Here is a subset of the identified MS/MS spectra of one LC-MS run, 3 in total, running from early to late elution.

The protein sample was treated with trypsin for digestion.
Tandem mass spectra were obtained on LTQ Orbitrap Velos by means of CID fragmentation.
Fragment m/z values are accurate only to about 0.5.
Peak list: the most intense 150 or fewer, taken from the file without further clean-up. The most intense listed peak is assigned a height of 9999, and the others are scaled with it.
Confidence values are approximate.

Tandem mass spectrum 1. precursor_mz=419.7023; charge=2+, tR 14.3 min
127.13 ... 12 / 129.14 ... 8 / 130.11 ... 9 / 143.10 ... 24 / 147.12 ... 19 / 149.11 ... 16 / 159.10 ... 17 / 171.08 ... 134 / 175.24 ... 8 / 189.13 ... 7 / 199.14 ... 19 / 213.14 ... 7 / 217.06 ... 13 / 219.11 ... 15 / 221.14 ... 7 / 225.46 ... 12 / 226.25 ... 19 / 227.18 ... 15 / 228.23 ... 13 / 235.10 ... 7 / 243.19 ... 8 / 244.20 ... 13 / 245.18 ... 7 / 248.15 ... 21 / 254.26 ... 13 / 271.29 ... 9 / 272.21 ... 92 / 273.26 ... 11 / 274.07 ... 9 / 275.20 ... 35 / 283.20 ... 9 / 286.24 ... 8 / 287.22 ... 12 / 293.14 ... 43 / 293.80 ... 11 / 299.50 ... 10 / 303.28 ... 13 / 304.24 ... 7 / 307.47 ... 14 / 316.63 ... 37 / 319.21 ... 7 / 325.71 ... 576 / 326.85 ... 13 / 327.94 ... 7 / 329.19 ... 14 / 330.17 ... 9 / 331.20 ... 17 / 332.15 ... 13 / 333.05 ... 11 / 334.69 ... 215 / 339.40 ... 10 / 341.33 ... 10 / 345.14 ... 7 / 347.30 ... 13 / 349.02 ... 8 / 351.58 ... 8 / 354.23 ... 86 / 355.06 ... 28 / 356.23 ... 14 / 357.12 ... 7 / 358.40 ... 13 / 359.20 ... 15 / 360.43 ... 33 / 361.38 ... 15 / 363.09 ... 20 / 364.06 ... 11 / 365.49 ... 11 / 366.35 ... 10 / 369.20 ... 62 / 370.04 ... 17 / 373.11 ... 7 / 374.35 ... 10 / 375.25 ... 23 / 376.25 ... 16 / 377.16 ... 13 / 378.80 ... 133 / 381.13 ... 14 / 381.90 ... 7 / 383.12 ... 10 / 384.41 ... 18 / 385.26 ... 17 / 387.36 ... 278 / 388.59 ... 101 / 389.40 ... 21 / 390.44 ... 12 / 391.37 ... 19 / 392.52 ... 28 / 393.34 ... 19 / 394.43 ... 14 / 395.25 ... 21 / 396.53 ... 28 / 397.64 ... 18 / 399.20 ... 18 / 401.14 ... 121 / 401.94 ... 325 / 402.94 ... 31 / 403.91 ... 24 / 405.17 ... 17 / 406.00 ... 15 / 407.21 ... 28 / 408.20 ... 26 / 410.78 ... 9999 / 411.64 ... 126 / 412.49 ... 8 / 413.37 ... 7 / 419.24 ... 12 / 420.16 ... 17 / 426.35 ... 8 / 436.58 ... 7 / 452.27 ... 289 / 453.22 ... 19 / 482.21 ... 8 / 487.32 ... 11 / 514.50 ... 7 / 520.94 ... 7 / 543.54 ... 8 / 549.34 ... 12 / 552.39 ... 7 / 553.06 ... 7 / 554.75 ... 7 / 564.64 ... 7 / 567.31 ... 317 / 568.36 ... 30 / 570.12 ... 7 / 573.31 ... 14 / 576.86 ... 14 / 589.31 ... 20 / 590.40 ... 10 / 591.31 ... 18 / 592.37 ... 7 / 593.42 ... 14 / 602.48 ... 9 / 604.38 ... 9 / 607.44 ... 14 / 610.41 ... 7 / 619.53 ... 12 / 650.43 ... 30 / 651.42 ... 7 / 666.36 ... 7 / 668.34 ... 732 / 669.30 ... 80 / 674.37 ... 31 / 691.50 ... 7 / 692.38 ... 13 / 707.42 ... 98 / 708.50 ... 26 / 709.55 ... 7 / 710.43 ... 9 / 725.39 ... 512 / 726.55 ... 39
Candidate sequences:
  LGTDGM[+15.9949]TK, probability 90%
Explained intensity: 81%
Neutral mass: 837.390 Da
Fragment annotation:
- 325.71: y6-H2O++
- 334.69: y6++
- 387.36: b4
- 410.78: precursor-H2O++
- 452.27: y4
- 453.22: y4 isotope
- 567.31: y5
- 568.36: y5 isotope
- 668.34: y6
- 669.30: y6 isotope
- 725.39: y7
- 726.55: y7 isotope

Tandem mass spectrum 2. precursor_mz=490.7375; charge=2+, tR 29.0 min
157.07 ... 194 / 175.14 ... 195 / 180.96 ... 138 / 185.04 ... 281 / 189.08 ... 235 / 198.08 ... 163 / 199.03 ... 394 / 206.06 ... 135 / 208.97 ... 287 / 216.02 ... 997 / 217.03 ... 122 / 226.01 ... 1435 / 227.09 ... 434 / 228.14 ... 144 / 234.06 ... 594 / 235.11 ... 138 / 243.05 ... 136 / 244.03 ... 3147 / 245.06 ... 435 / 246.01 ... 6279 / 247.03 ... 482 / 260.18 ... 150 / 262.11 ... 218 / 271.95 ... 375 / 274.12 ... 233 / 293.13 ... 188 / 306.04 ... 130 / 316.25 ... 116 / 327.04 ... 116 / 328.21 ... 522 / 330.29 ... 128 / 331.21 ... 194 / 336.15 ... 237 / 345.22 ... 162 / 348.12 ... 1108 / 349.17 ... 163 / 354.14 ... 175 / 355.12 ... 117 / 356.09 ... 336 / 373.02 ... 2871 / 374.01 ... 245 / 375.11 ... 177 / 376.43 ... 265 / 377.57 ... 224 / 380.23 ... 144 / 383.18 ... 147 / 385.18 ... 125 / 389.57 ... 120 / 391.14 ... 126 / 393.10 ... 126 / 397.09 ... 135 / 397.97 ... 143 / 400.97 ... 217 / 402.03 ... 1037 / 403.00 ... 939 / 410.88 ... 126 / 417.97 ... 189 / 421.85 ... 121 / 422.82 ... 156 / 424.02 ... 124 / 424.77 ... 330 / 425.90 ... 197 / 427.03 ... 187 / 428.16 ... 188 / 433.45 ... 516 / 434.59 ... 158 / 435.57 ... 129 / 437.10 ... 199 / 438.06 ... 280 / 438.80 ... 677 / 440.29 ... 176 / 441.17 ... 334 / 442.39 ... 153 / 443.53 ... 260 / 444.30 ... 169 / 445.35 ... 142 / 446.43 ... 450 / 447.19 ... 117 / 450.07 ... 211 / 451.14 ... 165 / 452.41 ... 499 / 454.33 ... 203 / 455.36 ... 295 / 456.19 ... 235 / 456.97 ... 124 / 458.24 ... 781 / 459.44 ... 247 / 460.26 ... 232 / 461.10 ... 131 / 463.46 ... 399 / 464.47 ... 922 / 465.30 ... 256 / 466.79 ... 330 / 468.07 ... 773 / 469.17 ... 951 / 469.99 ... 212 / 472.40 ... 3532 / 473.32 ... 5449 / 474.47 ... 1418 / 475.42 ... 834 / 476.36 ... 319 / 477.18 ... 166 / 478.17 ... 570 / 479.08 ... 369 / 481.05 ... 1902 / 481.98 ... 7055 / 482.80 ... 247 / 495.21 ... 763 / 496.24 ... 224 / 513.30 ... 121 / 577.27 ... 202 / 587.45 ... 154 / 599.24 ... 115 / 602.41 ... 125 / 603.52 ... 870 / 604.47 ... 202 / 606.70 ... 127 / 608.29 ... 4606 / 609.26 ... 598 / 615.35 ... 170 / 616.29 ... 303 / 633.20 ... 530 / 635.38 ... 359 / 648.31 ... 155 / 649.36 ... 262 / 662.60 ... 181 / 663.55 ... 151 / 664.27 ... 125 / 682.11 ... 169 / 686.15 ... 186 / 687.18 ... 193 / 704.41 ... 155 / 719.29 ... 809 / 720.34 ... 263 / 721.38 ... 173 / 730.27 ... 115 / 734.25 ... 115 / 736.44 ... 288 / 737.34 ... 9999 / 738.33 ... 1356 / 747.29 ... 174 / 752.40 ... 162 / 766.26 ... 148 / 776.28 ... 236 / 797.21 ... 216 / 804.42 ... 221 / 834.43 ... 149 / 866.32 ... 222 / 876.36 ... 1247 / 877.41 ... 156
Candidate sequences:
  NEEIFNSK, probability 95%
Explained intensity: 44%
Neutral mass: 979.460 Da
Fragment annotation:
- 216.02: a2
- 226.01: b2-H2O
- 234.06: y2
- 244.03: b2
- 348.12: y3
- 356.09: b3-NH3
- 373.02: b3
- 374.01: b3 isotope
- 468.07: b4-H2O
- 469.17: b4-NH3
- 469.99: b4-NH3 isotope
- 478.17: y4-NH3
- 481.98: precursor-H2O++
- 495.21: y4
- 496.24: y4 isotope
- 608.29: y5
- 609.26: y5 isotope
- 616.29: b5-NH3
- 633.20: b5
- 719.29: y6-H2O or a6
- 737.34: y6
- 738.33: y6 isotope
- 866.32: y7

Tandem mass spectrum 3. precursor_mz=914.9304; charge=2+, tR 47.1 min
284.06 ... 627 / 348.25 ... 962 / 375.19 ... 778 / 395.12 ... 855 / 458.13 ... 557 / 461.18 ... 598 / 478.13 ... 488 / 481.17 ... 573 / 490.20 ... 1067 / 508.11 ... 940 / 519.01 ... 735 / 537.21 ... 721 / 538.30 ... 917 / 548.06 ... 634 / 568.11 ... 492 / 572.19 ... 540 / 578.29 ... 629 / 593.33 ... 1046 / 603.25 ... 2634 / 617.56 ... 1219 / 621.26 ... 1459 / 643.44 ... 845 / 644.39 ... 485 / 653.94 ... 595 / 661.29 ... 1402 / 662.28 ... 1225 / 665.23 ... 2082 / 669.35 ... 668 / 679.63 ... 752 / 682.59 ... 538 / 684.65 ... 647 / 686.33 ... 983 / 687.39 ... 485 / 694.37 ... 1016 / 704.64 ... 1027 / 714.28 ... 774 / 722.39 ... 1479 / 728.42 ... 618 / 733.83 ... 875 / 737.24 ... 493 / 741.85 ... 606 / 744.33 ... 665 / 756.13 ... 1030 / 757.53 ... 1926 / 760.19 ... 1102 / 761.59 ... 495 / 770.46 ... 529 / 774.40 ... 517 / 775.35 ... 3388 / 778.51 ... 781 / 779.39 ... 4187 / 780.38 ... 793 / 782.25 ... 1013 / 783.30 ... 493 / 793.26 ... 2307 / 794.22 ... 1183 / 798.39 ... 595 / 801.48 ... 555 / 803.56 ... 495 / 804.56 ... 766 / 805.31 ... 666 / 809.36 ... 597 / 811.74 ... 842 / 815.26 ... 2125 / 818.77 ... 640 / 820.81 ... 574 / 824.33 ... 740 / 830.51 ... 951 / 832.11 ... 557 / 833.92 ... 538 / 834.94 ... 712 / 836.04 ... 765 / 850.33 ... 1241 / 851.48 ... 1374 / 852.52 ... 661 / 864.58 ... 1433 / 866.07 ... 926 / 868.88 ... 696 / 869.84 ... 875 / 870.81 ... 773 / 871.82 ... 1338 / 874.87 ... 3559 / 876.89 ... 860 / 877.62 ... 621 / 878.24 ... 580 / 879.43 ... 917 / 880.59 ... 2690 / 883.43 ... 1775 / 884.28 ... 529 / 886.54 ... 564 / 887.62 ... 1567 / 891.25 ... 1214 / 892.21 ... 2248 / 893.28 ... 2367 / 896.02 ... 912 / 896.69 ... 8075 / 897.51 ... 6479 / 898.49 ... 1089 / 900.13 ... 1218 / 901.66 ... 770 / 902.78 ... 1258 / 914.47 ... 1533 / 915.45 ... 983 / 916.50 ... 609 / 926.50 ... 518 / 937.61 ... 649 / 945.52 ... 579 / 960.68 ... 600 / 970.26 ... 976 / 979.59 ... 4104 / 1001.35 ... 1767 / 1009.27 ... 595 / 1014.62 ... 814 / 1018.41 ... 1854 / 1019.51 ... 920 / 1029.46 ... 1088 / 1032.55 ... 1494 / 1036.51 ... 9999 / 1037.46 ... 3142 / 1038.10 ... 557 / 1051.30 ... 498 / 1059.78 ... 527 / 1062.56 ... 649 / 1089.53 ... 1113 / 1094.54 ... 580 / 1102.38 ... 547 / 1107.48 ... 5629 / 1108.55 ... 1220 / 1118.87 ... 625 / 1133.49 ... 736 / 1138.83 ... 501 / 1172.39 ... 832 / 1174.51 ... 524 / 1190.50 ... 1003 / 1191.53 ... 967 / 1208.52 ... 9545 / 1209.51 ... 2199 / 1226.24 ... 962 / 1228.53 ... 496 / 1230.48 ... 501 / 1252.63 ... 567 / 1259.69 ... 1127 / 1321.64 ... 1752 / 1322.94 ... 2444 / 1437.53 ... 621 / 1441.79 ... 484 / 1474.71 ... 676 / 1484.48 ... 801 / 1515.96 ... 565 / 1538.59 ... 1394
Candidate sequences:
  DGTAYITAGSLNSEGTGSK, probability 99%
Explained intensity: 40%
Neutral mass: 1827.846 Da
Fragment annotation:
- 375.19: y4-NH3
- 490.20: b5-H2O or y10++
- 508.11: b5
- 578.29: y6
- 593.33: a6
- 603.25: b6-H2O
- 621.26: b6
- 661.29: y14++
- 665.23: y7
- 694.37: a7
- 722.39: b7
- 775.35: b8-H2O
- 779.39: y8
- 780.38: y8 isotope
- 793.26: b8
- 794.22: b8 isotope
- 850.33: b9
- 892.21: y9
- 979.59: y10
- 1018.41: y11-H2O
- 1019.51: y11-H2O isotope
- 1032.55: b11-H2O
- 1036.51: y11
- 1037.46: y11 isotope
- 1107.48: y12
- 1108.55: y12 isotope
- 1190.50: y13-H2O
- 1208.52: y13
- 1209.51: y13 isotope
- 1321.64: y14
- 1437.53: b15
- 1484.48: y15
- 1538.59: b16